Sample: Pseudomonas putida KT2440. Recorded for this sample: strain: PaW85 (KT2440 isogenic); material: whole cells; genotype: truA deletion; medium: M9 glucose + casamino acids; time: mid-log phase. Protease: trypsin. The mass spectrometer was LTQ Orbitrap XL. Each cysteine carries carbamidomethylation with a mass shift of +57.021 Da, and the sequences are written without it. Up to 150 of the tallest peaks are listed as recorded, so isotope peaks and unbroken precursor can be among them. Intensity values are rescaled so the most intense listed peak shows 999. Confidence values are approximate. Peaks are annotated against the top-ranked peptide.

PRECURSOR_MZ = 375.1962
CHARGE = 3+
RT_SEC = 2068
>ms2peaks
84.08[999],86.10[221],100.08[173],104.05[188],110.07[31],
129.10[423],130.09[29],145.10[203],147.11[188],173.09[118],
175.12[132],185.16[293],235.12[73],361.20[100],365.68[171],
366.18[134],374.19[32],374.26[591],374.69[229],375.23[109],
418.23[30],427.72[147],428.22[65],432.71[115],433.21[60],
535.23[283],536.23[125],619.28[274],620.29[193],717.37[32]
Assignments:
147.11	y1
145.10	y3(2+)
418.23	y4
717.37	y7
427.72	y8(2+)
173.09	b2
129.10	y1-H2O
130.09	y1-NH3
84.08	imm K-NH3
86.10	imm L/I
110.07	imm H
428.22	y8(2+) iso1
Call: ATPHGEIEAAK [secure]
Elemental formula: C48H78N14O17 | Calculated mass: 1122.5669 Da | Error: -0.1 ppm | Share of listed intensity explained: 43% | Bond coverage: 6 of 10 | Order taken from the database: A1-T2, G5-I7